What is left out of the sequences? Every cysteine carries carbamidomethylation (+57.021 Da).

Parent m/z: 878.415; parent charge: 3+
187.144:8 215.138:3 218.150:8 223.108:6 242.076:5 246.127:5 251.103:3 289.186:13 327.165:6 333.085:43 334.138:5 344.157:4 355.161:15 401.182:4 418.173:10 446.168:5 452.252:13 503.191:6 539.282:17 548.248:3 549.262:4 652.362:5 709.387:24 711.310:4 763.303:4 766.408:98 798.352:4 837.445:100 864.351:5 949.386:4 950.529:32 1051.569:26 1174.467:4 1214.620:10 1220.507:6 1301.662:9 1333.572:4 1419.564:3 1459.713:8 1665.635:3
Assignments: y2 218.150, y3 289.186, y4 452.252, y5 539.282, y6 652.362, y7 709.387, y8 766.408, y9 837.445, y10 950.529, y11 1051.569, y12 1214.620, y13 1301.662, b3 333.085, b4 446.168, b5 503.191, b7 763.303, b8 864.351, b10 1174.467, b13 1419.564, a4 418.173, int(TI-CO) 187.144, int(TI) 215.138, int(YS-CO) 223.108, int(YS) 251.103
Proposed peptides:
1) GDCIGPYTFYSASYTIAGGLSYAAK | confident, 99%
PTMs: only the fixed ones
Calculated monoisotopic mass: 2632.2156 Da
Bonds covered: 18 of 24
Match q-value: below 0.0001
Source protein: Uncharacterized protein (SMACR_02523, A0A8S8ZLI7)
Protein positions: 484-508
Measured neutral mass: 2632.223 Da

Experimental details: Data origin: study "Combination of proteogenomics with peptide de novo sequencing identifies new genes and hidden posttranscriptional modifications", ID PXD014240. Species sampled: Sordaria macrospora. Experimental condition: strain: R19027 (wild type); genotype: wild type; genome: PRJNA391581; material: mycelium; time: 7 days; medium: BMM liquid medium; method: trypsin digestion, pH 8. Cleavage enzyme: trypsin.